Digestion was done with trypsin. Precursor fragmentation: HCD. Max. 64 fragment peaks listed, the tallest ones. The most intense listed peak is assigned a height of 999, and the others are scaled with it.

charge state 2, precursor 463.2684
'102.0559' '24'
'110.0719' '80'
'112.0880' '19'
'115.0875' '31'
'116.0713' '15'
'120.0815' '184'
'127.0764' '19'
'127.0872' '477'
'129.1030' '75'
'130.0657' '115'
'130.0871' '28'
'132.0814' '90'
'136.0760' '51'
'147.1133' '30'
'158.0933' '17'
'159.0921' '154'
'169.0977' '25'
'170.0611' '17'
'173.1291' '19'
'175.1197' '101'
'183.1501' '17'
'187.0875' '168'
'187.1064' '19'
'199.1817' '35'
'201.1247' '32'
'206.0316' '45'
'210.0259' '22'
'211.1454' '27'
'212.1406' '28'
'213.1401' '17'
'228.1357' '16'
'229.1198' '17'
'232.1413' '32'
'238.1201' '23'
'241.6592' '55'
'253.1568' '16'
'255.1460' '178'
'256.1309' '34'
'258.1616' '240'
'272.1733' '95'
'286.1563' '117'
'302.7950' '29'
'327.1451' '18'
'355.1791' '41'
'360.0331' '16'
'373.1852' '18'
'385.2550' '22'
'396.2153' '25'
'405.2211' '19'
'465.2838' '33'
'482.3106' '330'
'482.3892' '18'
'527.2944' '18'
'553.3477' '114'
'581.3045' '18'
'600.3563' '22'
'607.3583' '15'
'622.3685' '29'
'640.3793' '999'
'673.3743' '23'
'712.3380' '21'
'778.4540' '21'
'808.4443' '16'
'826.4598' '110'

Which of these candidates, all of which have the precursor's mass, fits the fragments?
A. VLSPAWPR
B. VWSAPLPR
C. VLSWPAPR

VWSAPLPR, choice B. Matches among the b and y ions: 3 for A, 10 for B and 3 for C.

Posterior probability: 0.99
Fragment ions: imm R-NH3 112.0880 | y1-NH3 158.0933 | imm W 159.0921 | internal-AP 169.0977 | y1 175.1197 | internal-PL-CO 183.1501 | internal-PL 211.1454 | internal-SAP-H2O 238.1201 | y4++ 241.6592 | y2-NH3 255.1460 | internal-SAP 256.1309 | a2 258.1616 | y2 272.1733 | b2 286.1563 | b3-H2O 355.1791 | b3 373.1852 | y3 385.2550 | y7-NH3++ 405.2211 | y4-NH3 465.2838 | y4 482.3106 | y5 553.3477 | y6-H2O 622.3685 | y6 640.3793 | y7-H2O 808.4443 | y7 826.4598